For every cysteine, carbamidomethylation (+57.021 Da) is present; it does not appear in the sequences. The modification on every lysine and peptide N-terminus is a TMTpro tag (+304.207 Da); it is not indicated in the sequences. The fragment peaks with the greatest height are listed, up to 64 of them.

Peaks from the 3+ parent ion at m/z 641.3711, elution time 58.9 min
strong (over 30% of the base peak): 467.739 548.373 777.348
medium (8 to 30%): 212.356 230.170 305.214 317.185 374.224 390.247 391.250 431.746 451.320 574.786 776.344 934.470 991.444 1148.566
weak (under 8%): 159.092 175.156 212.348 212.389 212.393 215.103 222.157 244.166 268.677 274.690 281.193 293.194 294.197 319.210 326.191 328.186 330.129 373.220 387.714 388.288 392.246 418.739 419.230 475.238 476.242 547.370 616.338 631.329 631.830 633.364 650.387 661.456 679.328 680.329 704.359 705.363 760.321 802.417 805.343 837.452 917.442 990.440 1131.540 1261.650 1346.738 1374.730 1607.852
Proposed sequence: MHEAIFDLLPK
Reliability: probable
Mods: only the fixed ones
Formula: C77[13C]14H146N16[15N]4O22S
Mass error: -4.0 ppm
Share of listed intensity explained: 35%
Bond coverage: 4 of 10
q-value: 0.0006
Species: Rattus norvegicus
Measured neutral mass: 1921.091 Da
Order not fixed by the main ion series: M1-D7
Peak labels: 274.690 y2^2; 305.214 cleaved tag; 451.320 y1; 548.373 y2; 574.786 b7^2; 631.329 b8^2; 631.830 b8^2 M+1; 661.456 y3; 1148.566 b7; 1261.650 b8; 1346.738 a9; 1374.730 b9

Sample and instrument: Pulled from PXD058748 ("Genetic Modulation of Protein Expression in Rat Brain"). Organism(s): Rattus norvegicus. Conditions of this sample: material: whole brain. Proteins were subjected to digestion with trypsin. Recorded with HCD fragmentation (instrument: Orbitrap Fusion).